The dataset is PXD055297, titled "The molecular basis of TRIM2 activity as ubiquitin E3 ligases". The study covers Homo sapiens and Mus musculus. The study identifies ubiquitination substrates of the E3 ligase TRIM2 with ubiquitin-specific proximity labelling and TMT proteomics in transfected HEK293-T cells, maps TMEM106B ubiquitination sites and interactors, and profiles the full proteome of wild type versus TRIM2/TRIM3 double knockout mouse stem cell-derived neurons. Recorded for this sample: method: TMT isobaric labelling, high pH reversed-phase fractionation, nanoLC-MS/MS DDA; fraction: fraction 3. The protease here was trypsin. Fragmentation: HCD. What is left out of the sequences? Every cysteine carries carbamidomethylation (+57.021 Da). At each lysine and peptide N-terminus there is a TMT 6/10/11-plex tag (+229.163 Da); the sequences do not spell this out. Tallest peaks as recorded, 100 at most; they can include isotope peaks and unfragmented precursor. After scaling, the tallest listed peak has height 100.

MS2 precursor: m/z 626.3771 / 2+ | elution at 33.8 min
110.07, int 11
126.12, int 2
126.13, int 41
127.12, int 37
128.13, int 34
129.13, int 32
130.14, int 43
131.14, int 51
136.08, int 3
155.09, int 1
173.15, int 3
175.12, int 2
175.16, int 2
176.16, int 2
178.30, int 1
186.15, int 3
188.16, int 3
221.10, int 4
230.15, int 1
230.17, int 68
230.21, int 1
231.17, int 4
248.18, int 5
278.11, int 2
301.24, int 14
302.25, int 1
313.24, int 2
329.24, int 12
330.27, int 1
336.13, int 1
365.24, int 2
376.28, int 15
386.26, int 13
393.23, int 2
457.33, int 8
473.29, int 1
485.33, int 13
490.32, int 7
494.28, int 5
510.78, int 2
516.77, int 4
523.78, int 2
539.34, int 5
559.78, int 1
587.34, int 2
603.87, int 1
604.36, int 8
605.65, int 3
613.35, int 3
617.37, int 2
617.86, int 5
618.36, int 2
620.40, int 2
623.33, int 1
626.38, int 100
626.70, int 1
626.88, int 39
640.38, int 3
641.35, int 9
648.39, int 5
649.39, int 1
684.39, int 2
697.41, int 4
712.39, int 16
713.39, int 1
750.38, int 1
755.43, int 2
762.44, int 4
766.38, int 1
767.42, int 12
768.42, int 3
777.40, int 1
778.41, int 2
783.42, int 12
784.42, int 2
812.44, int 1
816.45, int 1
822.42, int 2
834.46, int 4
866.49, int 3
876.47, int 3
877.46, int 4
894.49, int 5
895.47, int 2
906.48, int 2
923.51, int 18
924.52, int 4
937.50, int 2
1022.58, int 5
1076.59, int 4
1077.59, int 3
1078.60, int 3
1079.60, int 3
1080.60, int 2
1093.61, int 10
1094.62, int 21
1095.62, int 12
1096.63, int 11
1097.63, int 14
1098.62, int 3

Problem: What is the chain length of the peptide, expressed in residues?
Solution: A total of 7 residues.

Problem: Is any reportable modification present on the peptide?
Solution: None.

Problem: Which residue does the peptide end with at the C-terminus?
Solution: Lysine (K)

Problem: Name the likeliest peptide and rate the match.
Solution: VGVYNNK [near certain, 99%]

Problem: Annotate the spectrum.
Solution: reporter at 126.12 | reporter at 126.13 | reporter at 127.12 | reporter at 128.13 | reporter at 129.13 | reporter at 130.14 | reporter at 131.14 | imm. Y at 136.08 | intact tag at 230.17 | intact tag isotope at 231.17 | a1 at 301.24 | a1 isotope at 302.25 | b1 at 329.24 | y1 at 376.28 | b2 at 386.26 | a3 at 457.33 | y2-NH3 at 473.29 | b3 at 485.33 | y2 at 490.32 | y3-NH3 at 587.34 | y3 at 604.36 | prec-H2O++ at 617.37 | prec-NH3++ at 617.86 | prec-NH3++ isotope at 618.36 | a4 at 620.40 | prec++ at 626.38 | prec++ isotope at 626.88 | b4 at 648.39 | b4 isotope at 649.39 | b5 at 762.44 | y4 at 767.42 | y4 isotope at 768.42 | y5 at 866.49 | b6 at 876.47 | y6-NH3 at 906.48 | y6 at 923.51 | y6 isotope at 924.52

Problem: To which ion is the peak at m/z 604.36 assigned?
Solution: m/z: 604.36 | Ion: y3 | Description: the last 3 residues (NNK), charge 1+